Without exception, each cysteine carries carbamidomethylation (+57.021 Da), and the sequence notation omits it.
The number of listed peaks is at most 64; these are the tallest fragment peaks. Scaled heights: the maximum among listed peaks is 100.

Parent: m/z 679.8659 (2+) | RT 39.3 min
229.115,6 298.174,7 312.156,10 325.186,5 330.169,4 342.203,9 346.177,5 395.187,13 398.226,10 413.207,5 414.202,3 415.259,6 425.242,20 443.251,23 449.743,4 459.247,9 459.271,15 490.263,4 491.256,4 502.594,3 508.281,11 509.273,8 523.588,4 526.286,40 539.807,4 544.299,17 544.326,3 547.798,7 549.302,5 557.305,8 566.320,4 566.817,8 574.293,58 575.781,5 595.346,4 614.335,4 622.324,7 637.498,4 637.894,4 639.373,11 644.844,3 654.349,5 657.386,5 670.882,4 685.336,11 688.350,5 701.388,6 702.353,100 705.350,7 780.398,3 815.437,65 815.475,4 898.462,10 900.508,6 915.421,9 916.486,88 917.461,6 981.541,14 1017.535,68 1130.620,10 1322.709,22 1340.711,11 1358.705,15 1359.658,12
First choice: LDLTTLQDLNGR
Reliability: 99%
PTMs: none
Calculated mass: 1357.7201 Da
Precursor error: -2.1 ppm
Bonds covered: 8 of 11
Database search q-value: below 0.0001
Source protein: ABC transporter, periplasmic substrate-binding protein, hypothetical (BruAb1_0220, Q57FF5)
Neutral mass: 1357.717 Da
Residues whose order the peaks leave open: L1-D2, N10-R12
Ion assignments: b2 229.115; internal-DLT-H2O 312.156; internal-DLT 330.169; b3 342.203; y3 346.177; a4 415.259; b4-H2O 425.242; b4 443.251; y8-H2O++ 449.743; y4 459.271; y9++ 509.273; b5-H2O 526.286; b5 544.299; y10-NH3++ 557.305; y5 574.293; b6-H2O 639.373; b6 657.386; y6-NH3 685.336; y6 702.353; y7 815.437; y8-H2O 898.462; y8 916.486; y9 1017.535; y10 1130.620

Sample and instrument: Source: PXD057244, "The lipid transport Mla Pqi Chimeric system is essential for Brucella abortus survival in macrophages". The sample is from Brucella abortus. Sample details: material: cell lysate; extract: Strep-tag affinity pull-down of MpcA (MagStrep XT beads). The proteins were cleaved with trypsin. MS/MS acquired on timsTOF Pro.